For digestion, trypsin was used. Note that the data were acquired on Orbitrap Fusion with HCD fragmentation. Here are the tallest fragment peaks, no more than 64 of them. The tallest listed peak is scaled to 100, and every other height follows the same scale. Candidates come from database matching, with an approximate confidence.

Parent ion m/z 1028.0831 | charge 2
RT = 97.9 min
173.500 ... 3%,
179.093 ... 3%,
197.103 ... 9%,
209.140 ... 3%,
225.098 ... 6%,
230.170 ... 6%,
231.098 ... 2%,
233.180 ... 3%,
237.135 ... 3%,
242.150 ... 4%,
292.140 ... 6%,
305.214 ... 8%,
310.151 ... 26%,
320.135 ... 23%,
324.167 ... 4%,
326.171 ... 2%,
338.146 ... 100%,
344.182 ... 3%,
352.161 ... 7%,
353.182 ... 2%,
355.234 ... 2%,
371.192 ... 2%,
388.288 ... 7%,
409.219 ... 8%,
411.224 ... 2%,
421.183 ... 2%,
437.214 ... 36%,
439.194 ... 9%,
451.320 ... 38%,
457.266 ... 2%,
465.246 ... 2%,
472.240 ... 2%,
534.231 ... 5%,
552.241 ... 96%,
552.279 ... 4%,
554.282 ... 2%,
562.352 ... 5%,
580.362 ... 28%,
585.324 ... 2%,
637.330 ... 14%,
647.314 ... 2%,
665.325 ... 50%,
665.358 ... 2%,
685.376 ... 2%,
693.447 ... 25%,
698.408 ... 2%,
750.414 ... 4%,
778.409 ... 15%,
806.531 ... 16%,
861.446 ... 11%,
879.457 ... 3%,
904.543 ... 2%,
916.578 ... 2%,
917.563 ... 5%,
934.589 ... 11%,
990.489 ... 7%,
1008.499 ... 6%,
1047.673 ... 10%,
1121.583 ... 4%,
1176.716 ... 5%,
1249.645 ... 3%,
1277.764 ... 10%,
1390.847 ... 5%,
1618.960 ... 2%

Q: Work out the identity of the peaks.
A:
mz,ion
338.15,b3
552.24,b5
665.33,b6
451.32,y1
437.21,b4
580.36,y2
310.15,a3
693.45,y3
320.14,b3-H2O
806.53,y4
778.41,b7
637.33,a6
861.45,b8-H2O
934.59,y5
1277.76,y8
1047.67,y6
197.10,SH-CO internal
439.19,SHVD internal
305.21,whole tag
409.22,a4
352.16,HVD internal
990.49,b9-H2O
225.10,SH internal
1008.50,b9
1176.72,y7
534.23,b5-H2O
917.56,y5-NH3
1390.85,y9
562.35,y2-H2O
242.15,LQ internal
1121.58,b10
324.17,SHV internal
750.41,a7
879.46,b8
237.14,HV internal
344.18,LTE internal
209.14,HV-CO internal
1249.65,b11
355.23,LQL internal
231.10,TE internal
465.25,HVDL internal
647.31,b6-H2O
472.24,TELQ internal
1618.96,y11
916.58,y5-H2O
353.18,ELQ-H2O internal
371.19,ELQ internal
326.17,LTE-H2O internal
457.27,LLTE internal

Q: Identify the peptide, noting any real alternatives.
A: [Acetyl]-ASHVDLLTELQLLEK[TMTpro]
Confidence in the match: very high, 99%

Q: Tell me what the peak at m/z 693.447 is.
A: The identity of the m/z 693.447 peak is y3: the last 3 residues (LEK), charge 1+.

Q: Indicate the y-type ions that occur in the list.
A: y1, y2, y3, y4, y5, y6, y7, y8, y9 and y11.

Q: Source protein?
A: Protein phosphatase 1 regulatory inhibitor subunit 16B (Ppp1r16b, D4AA72), residues 2 to 16.